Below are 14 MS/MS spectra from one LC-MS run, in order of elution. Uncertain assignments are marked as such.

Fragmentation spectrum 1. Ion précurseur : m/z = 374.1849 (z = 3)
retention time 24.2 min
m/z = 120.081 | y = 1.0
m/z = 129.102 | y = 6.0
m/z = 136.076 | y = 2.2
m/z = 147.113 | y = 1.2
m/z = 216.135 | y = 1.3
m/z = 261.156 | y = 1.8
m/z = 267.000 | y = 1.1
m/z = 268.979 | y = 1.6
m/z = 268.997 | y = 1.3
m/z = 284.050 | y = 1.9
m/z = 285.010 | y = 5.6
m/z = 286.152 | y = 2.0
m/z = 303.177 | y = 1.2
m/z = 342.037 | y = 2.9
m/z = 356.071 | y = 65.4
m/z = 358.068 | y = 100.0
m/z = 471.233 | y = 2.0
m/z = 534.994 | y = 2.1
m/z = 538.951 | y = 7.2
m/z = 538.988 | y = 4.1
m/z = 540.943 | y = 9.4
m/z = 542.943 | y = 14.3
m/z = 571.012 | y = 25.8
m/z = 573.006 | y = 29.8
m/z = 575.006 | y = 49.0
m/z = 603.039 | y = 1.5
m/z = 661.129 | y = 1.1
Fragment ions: b2+ +RE 286.15, b4+ +QG 471.23
Candidate sequences:
* REQGETSKW - 80%

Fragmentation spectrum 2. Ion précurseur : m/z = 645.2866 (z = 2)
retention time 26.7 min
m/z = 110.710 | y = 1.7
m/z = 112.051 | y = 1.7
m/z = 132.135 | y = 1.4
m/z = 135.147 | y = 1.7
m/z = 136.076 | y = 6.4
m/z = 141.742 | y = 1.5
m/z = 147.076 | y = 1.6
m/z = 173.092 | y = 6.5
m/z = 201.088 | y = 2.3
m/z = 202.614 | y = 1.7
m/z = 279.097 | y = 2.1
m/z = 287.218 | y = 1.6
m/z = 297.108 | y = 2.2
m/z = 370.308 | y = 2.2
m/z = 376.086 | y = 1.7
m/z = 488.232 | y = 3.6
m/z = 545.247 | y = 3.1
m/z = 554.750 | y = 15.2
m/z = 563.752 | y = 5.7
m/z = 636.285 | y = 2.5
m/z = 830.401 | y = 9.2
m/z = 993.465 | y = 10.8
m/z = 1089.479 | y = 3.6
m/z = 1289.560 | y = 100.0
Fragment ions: y2+ +DY 297.11, y8+ 1089.48, y8++ 545.25, b2+ +AE 201.09, b7+ 830.40, b8+ +Y 993.47, b9++ +D 554.75, y2-H2O+ 279.10, b8-H2O++ 488.23, a2+ 173.09, p-H2O++ 636.29, p+ 1289.56, imm Y 136.08
Candidate sequences:
* AEEERSKYDY - 90%
Mods: none; Order taken from the database: A1-E2, E3-K7

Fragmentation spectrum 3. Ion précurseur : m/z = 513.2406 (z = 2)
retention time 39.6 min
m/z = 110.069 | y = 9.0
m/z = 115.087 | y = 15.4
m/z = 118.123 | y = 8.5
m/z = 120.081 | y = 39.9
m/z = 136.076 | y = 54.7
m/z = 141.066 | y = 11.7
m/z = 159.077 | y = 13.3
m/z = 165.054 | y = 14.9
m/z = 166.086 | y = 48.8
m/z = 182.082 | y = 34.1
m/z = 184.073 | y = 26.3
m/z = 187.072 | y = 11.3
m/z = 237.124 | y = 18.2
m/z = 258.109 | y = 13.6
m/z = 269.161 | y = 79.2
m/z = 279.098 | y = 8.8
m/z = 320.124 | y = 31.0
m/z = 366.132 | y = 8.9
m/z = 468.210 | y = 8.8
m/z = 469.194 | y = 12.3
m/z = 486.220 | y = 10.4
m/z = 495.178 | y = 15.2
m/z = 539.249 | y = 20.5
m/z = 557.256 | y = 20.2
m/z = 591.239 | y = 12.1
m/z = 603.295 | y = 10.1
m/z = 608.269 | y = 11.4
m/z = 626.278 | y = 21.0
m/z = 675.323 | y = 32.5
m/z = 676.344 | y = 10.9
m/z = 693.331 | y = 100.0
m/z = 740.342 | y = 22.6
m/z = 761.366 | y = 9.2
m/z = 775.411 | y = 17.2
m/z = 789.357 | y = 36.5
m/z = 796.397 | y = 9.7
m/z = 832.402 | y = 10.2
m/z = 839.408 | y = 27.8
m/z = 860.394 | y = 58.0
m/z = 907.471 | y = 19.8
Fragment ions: y1+ +F 166.09, y2+ +A 237.12, y6+ 740.34, y7+ +V 839.41, b2+ +GE 187.07, b7+ 789.36, b8+ +A 860.39, y6-CH4SO+ 676.34, y7-CH4SO+ 775.41, b8-CH4SO+ 796.40, a2+ 159.08, a7+ 761.37, a8+ 832.40, imm F 120.08
Candidate sequences:
* GEVM(ox)REAAF - 99%
Mods: oxidation on M4; Order taken from the database: G1-E2, M4-A7

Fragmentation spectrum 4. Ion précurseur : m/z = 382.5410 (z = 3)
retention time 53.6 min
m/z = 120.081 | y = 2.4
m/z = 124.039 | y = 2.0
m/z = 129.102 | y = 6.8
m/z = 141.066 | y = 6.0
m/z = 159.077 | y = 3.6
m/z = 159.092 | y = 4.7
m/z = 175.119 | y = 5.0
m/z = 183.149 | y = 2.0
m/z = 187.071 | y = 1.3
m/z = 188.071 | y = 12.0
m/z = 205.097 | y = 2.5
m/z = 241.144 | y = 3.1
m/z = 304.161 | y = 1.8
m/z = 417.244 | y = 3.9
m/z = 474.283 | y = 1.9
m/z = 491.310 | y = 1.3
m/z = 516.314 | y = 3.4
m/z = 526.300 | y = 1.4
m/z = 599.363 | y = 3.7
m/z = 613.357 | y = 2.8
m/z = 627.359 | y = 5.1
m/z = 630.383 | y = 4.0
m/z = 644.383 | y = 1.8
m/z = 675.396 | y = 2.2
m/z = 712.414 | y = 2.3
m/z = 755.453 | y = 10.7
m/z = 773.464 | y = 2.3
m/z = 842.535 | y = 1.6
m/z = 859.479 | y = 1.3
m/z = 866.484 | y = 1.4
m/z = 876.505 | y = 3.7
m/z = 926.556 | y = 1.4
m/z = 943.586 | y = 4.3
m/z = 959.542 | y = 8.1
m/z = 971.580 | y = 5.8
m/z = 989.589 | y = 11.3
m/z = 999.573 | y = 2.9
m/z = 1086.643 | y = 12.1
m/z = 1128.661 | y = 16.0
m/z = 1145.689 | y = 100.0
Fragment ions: y1+ +W 205.10, y5+ 675.40, y8+ +GNI 959.54, b2+ +GE 187.07, a2+ 159.08, imm W 159.09
Candidate sequences:
* GEGNIRSVKW - 90%
Mods: none; Order taken from the database: G1-E2, G3-I5, R6-K9
Likely co-fragmented peptide: RLFGRVLER/3 at m/z 382.57, with y1+ 175.12, y2+ 304.16, y3+ 417.24, b4+ 474.28, y4+ 516.31, b5+ 630.38, b7+ 842.54, y7+ 876.51, b8+ 971.58, y8+ 989.59

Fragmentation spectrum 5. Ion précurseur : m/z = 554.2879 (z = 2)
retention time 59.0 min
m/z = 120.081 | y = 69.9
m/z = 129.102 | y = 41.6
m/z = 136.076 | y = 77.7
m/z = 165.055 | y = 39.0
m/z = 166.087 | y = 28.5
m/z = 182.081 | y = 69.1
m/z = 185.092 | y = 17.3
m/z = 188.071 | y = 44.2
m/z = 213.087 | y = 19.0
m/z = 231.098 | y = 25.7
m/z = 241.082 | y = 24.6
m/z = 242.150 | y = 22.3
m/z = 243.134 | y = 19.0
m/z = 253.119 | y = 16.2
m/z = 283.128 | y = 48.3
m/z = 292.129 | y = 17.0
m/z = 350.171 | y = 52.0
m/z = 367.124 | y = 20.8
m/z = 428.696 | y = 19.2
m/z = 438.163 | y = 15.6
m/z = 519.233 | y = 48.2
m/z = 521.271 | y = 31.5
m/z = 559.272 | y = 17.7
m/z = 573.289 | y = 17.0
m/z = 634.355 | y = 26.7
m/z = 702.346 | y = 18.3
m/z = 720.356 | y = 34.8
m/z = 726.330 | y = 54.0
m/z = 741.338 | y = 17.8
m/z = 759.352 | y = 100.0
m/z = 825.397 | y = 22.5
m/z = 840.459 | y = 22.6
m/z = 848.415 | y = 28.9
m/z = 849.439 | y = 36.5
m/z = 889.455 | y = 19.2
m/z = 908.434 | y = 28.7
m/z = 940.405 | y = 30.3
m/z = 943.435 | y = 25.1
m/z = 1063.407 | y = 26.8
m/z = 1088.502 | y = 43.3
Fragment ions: b5+ 573.29, b6+ +F 720.36, b7+ +Q 848.42, y2-H2O+ 242.15, y2-NH3+ 243.13, b6-H2O+ 702.35, imm F 120.08
Candidate sequences:
* KEVESFQQL - 85%
* KSEEVFQLQ - 5%
Mods: none; Order taken from the database: K1-S5, Q8-L9
Likely co-fragmented peptide: AEKDSLDPSF/2 at m/z 554.76, with y1+ 166.09, y2+ 253.12, y3+ 350.17, b7+ 759.35, y8+ 908.43, b9+ 943.44

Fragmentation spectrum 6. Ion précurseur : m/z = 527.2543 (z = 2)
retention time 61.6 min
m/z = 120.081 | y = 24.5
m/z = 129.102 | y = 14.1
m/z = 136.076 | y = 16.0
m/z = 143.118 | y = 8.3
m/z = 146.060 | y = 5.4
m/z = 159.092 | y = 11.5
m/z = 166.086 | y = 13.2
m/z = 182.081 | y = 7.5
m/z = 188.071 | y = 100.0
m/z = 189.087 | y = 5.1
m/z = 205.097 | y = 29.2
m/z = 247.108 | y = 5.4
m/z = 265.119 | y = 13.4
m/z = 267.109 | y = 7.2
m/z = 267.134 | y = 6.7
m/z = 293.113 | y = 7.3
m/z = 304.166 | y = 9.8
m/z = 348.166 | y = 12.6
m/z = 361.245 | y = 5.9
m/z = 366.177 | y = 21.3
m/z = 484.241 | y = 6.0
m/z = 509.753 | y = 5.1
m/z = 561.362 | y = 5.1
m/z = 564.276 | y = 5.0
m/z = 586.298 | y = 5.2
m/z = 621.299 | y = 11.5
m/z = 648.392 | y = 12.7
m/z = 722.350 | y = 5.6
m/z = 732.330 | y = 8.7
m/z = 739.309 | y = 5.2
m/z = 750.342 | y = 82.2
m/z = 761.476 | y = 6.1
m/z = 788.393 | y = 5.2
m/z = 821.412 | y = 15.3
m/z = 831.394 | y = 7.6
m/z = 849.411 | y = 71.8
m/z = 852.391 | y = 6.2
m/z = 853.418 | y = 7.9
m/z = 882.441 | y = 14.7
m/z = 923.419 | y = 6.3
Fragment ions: y1+ +W 205.10, y2+ +V 304.17, b2+ +HE 267.11, b3+ +V 366.18, b5+ +PT 564.28, b6+ +G 621.30, b7+ +E 750.34, b8+ +V 849.41, b3-H2O+ 348.17, b7-H2O+ 732.33, b8-H2O+ 831.39, a7+ 722.35, a8+ 821.41, int PTGEV 484.24, imm W 159.09
Candidate sequences:
* HEVPTGEVW - 99%
Mods: none; Order taken from the database: H1-E2, P4-T5
Likely co-fragmented peptide: EYISTVKTL/2 at m/z 527.30, with b2+ 293.11, y3+ 361.25, y5+ 561.36, y6+ 648.39, y7+ 761.48

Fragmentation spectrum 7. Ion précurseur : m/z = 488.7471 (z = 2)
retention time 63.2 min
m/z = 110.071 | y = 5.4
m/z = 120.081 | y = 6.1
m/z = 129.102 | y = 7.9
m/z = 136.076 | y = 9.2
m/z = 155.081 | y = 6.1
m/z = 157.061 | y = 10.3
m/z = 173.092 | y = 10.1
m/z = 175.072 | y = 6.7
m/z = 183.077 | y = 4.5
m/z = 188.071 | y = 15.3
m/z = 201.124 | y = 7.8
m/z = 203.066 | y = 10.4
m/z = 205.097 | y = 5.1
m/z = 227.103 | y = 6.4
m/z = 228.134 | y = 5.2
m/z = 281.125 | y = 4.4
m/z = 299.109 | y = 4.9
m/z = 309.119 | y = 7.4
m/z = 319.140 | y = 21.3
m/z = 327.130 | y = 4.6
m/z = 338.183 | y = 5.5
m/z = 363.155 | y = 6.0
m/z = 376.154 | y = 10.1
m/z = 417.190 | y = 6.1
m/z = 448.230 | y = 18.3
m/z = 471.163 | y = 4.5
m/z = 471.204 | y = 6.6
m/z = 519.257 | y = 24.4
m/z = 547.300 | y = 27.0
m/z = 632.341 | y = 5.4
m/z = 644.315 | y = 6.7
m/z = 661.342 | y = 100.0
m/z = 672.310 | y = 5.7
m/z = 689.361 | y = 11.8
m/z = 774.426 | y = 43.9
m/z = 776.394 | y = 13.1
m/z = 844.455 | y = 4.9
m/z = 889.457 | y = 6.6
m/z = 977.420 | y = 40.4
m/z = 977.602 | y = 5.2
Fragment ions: y1+ +W 205.10, y3+ +RS 448.23, y4+ +V 547.30, y5+ +N 661.34, y6+ +I 774.43, y7+ +D 889.46, b2+ +SD 203.07, y5-NH3+ 644.32, a2+ 175.07, int IN 228.13
Candidate sequences:
* SDINVRSW - 99%
Mods: none; Order taken from the database: R6-S7

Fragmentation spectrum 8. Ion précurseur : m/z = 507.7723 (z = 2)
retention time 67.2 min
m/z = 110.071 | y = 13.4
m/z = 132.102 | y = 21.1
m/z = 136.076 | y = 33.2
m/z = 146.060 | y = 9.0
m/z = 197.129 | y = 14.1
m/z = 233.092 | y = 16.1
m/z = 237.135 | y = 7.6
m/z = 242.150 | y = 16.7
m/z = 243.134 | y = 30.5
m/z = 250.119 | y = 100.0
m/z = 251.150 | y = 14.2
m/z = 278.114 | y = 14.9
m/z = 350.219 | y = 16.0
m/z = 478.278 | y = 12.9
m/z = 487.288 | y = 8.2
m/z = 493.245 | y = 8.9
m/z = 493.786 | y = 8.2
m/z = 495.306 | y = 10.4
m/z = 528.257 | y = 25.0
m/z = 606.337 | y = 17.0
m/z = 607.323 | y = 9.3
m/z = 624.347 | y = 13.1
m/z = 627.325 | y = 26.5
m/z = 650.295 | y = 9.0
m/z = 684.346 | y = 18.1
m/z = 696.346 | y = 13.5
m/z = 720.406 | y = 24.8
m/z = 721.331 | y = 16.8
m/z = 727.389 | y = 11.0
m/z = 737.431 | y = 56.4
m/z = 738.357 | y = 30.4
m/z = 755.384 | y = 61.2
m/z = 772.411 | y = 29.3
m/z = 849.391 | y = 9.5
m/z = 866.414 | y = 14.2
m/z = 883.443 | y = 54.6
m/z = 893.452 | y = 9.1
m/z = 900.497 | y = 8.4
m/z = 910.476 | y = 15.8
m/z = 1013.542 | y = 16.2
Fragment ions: y1+ +L 132.10, y5+ 487.29, y6+ +H 624.35, y7+ +I 737.43, y8+ +Y 900.50, b2+ +NY 278.11, b4+ +IH 528.26, b5+ +V 627.33, b6+ +G 684.35, b7+ +A 755.38, b8+ +Q 883.44, y2-H2O+ 242.15, y2-NH3+ 243.13, y6-NH3+ 607.32, y7-NH3+ 720.41, b7-NH3+ 738.36, b8-NH3+ 866.41, a2+ 250.12, a7+ 727.39, int HV 237.14, int IH 251.15, int IHV 350.22, imm H 110.07, imm Y 136.08
Candidate sequences:
* NYIHVGAQL - 99%
Mods: none; Order taken from the database: none

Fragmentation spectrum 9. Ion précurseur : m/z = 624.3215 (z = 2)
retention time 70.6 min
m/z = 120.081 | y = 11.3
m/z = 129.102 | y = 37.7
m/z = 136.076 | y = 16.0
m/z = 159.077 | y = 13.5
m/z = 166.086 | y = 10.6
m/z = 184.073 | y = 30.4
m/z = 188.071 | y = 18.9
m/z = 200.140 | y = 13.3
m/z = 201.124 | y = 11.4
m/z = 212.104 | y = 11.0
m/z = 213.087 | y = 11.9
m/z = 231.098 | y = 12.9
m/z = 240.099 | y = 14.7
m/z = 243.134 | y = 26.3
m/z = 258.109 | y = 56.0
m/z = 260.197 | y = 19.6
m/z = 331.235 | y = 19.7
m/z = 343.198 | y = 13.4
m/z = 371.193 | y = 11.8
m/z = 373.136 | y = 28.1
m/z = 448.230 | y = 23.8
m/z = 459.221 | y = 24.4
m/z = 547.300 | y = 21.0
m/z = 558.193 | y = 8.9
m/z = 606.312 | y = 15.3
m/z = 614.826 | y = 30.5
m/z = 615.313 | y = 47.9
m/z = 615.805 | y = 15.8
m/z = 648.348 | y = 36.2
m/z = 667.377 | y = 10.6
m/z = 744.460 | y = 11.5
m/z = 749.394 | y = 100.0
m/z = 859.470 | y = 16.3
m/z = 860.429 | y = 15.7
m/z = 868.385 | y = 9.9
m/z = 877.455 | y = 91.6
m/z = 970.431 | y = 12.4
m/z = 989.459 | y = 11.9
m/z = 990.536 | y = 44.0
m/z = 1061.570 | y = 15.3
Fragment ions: y3+ +SRW 448.23, y4+ +V 547.30, y5+ +T 648.35, y6+ +T 749.39, y7+ +Q 877.46, y8+ +L 990.54, y9+ +A 1061.57, b3+ +GEA 258.11, b4+ +L 371.19, y7-NH3+ 860.43, b3-H2O+ 240.10, a2+ 159.08, a4+ 343.20, p-H2O++ 615.31, p-NH3++ 615.81, int TV 201.12
Candidate sequences:
* GEALQTTVSRW - 99%
Mods: none; Order taken from the database: G1-E2, S9-W11

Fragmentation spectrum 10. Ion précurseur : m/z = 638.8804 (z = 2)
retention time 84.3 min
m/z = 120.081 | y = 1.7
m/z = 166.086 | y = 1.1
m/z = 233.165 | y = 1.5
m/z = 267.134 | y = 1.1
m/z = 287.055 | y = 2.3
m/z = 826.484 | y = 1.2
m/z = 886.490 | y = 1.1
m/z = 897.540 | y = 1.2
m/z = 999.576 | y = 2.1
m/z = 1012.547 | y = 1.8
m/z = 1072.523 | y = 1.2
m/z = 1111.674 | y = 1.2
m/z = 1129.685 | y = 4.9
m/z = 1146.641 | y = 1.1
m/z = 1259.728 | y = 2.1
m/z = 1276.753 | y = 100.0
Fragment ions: y1+ +F 166.09, b7+ 897.54, b9+ +TL 1111.67, y7-NH3+ 886.49, y8-NH3+ 999.58, y9-NH3+ 1146.64, a2+ 233.17, p+ 1276.75, imm F 120.08
Candidate sequences:
* IFIRNPRTLF - 60%

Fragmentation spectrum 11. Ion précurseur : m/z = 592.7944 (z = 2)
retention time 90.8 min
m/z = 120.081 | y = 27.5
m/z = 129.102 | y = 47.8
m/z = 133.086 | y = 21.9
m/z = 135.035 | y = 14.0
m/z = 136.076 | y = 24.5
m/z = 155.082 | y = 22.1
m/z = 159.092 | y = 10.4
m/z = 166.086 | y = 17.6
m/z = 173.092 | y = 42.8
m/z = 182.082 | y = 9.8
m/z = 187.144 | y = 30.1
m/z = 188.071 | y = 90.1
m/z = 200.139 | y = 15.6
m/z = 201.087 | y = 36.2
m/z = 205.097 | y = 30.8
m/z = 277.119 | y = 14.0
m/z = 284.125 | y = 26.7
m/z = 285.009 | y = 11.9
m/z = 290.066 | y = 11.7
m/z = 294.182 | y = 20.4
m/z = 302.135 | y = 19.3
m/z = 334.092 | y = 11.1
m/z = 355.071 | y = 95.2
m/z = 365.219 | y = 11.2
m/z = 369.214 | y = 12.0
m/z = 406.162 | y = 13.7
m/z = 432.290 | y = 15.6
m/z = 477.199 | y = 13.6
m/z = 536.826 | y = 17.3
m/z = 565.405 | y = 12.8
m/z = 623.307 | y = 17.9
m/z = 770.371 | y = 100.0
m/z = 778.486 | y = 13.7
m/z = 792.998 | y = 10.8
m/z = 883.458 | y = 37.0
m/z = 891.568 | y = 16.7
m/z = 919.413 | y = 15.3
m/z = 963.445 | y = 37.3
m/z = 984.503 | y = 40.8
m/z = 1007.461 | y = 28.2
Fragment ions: y1+ +F 166.09, y2+ +K 294.18, y3+ +A 365.22, y5+ +EE 623.31, y6+ +F 770.37, y7+ +I 883.46, y8+ +T 984.50, b2+ +AE 201.09, b3+ +T 302.14, b3-H2O+ 284.13, a2+ 173.09, int FEE 406.16, int FEEA 477.20, imm F 120.08
Candidate sequences:
* AETIFEEAKF - 99%
Mods: none; Order taken from the database: A1-E2

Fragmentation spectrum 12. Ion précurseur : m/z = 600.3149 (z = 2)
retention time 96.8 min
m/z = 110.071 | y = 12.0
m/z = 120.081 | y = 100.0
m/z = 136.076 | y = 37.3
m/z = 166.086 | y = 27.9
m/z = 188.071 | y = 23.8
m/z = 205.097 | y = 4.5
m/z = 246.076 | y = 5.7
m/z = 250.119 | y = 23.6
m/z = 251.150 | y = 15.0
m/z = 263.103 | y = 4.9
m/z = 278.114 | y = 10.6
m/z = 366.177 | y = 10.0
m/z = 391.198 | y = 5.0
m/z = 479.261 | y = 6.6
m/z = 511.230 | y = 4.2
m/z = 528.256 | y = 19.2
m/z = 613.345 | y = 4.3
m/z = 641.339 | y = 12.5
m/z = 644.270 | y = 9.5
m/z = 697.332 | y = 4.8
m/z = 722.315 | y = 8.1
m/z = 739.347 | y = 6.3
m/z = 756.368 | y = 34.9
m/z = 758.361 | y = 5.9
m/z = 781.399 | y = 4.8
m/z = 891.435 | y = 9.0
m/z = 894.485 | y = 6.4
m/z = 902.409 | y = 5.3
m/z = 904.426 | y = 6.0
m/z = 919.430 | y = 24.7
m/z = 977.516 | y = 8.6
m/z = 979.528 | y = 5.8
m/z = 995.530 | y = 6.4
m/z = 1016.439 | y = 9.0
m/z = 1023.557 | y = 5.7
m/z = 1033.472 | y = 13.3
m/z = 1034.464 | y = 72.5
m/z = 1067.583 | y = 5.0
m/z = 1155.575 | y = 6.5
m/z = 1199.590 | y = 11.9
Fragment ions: y1+ +W 205.10, y8+ 979.53, b7+ 781.40, b7++ 391.20, b8+ +L 894.49, b9+ +T 995.53, b9-H2O+ 977.52, imm H 110.07, imm Y 136.08
Candidate sequences:
* GYIHPVNLTW - 90%
Mods: none; Order taken from the database: G1-Y2, I3-N7
Likely co-fragmented peptide: NYLHLDYNF/2 at m/z 599.78, with y1+ 166.09, b2+ 278.11, b4+ 528.26, b5+ 641.34, b6+ 756.37, b7+ 919.43, b8+ 1033.47

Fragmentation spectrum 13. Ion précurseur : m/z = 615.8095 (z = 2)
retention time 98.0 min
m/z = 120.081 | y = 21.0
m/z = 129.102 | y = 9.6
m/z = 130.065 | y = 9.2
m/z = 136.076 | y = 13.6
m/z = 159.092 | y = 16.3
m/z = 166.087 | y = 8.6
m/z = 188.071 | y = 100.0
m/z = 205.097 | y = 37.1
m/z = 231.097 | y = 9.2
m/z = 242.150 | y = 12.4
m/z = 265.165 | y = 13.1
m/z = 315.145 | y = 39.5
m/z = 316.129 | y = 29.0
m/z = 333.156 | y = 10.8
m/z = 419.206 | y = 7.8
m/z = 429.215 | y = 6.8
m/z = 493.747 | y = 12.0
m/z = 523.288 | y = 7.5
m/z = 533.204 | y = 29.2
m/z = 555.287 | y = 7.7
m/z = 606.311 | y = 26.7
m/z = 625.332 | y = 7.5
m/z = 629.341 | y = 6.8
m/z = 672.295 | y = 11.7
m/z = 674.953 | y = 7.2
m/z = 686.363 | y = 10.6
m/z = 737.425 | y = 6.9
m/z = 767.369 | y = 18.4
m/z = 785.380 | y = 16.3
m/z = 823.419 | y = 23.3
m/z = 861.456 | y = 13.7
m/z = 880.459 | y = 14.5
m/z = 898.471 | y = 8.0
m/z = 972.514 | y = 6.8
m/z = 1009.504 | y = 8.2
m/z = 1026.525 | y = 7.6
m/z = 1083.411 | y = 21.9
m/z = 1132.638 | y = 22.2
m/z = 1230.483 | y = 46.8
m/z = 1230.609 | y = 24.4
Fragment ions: y1+ +W 205.10, y2+ +Q 333.16, b2+ +TE 231.10, b7+ 672.30, b8+ +L 785.38, b9+ +L 898.47, b10+ +Q 1026.53, y2-H2O+ 315.15, y2-NH3+ 316.13, y3-NH3+ 429.22, b8-H2O+ 767.37, b9-H2O+ 880.46, b10-NH3+ 1009.50, p+ 1230.61, imm W 159.09
Candidate sequences:
* TEGAQQGLLQW - 99%
Mods: none; Order taken from the database: T1-E2, G3-G7

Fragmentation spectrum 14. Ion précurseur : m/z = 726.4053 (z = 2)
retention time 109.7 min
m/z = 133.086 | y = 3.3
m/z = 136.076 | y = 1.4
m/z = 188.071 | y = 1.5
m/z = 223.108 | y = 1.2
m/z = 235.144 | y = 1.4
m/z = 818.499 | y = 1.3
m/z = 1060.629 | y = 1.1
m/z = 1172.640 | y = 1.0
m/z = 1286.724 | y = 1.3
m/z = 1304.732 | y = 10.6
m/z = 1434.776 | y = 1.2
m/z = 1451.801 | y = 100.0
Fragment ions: y6+ 818.50, y8+ +LE 1060.63, b10+ 1286.72, y9-NH3+ 1172.64, a2+ 235.14, p+ 1451.80, imm Y 136.08
Candidate sequences:
* VYELERILNRF - 90%
Mods: none; Order taken from the database: V1-E3, L4-E5, R6-R10

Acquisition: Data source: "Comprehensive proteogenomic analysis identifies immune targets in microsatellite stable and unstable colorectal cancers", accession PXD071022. Source organism: Homo sapiens. Conditions of this sample: material: primary tumor tissue (sigmoid colon); clinical group: colon adenocarcinoma; extract: HLA class I peptides (W6/32 immunoprecipitation). Enzyme: none (no digestion step). Tandem mass spectra were obtained on Orbitrap Ascend.